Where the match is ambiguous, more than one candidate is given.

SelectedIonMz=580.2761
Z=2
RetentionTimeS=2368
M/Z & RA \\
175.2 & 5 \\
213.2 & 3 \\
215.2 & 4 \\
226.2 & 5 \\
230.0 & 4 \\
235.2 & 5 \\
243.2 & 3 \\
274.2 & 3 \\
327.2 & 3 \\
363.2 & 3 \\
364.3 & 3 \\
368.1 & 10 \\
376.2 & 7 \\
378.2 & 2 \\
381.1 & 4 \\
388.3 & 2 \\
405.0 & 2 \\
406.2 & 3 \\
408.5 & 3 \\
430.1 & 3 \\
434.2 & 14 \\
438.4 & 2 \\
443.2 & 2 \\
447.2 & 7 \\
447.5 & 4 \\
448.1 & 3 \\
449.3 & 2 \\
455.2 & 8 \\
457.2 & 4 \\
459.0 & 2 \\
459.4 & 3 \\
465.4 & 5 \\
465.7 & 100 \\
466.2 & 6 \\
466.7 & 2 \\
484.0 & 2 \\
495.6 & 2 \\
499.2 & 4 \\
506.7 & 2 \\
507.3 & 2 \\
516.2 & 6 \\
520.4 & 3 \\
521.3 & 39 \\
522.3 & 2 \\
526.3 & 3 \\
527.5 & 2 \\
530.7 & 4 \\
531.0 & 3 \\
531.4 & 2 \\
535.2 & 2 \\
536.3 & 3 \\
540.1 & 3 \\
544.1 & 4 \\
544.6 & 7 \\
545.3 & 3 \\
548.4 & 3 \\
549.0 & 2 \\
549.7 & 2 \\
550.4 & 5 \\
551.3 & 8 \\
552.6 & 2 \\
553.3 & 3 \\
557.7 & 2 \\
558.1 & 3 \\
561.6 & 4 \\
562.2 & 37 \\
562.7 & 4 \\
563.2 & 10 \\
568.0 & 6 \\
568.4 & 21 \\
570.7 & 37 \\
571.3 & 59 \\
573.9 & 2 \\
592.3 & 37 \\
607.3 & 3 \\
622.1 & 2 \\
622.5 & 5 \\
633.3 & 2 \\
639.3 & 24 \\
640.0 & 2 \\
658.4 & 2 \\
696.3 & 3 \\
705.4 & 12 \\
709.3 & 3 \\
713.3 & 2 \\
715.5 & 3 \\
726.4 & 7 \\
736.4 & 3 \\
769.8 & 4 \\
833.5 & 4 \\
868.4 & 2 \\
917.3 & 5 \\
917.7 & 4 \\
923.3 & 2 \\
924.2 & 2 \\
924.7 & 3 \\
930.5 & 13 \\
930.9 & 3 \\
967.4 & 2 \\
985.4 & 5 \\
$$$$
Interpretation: DNPQLASC[+57.0215]VR
How sure: 99%
Formula: C46H78N16O17S
Protein: Uncharacterized protein (AB1Y20_008381, A0AB34IT27)
Position in protein: 50-59
Taxon: Prymnesium parvum
Order not shown by the fragments: D1-N2
Fragment matches: {"175.2": "y1 +R", "274.2": "y2 +V", "434.2": "y3 +C[+57.0215]", "521.3": "y4 +S", "592.3": "y5 +A", "705.4": "y6 +L", "833.5": "y7 +Q", "930.5": "y8 +P", "465.7": "y8^2", "327.2": "b3 +DNP", "455.2": "b4 +Q", "568.4": "b5 +L", "639.3": "b6 +A", "726.4": "b7 +S", "985.4": "b9 +C[+57.0215]V", "550.4": "b5-18", "551.3": "b5-17", "709.3": "b7-17", "868.4": "b8-18", "571.3": "parent-18^2", "522.3": "y4 isotope"}

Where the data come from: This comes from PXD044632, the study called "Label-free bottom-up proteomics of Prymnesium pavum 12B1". Taxon: Prymnesium parvum. Conditions of this sample: strain: 12B1; material: lyophilized cell pellet; extract: tryptic peptides (urea/SDS lysate). Proteins were subjected to digestion with trypsin. The instrument was Orbitrap Fusion, and the fragmentation method was CID. MS2 resolution: low (0.5 m/z tolerance).